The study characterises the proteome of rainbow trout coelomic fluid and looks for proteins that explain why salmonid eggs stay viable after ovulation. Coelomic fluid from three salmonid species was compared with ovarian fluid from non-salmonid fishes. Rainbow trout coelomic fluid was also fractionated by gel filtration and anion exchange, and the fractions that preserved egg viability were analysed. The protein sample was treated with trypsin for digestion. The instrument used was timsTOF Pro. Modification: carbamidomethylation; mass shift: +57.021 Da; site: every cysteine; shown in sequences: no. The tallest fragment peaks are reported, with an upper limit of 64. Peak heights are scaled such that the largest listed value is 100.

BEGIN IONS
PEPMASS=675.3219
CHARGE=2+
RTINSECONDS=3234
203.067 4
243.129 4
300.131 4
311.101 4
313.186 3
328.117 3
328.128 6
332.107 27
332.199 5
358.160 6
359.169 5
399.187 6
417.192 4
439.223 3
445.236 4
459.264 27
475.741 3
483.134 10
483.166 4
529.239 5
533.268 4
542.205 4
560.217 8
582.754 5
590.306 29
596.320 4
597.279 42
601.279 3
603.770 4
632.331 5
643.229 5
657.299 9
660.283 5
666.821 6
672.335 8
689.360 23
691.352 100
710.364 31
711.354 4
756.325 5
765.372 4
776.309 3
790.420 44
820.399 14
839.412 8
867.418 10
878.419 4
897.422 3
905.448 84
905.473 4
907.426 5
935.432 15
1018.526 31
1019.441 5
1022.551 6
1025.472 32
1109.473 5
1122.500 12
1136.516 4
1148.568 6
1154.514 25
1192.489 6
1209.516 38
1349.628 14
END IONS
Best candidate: SDELDVTMGNIR (confidence 99%)
Modified residues: none | Formula: C54H92N16O22S | Theoretical neutral mass: 1348.6293 Da | Mass error: -0.0 ppm | Share of listed intensity explained: 46% | Bonds covered: 7 of 11 | Observed mass: 1348.629 Da
Peaks accounted for:
m/z 691.35: y6
m/z 905.45: y8
m/z 790.42: y7
m/z 1018.53: y9
m/z 590.31: y5
m/z 332.11: b3
m/z 459.26: y4
m/z 1349.63: precursor
m/z 560.22: b5
m/z 358.16: DEL internal
m/z 203.07: b2
m/z 542.21: b5-H2O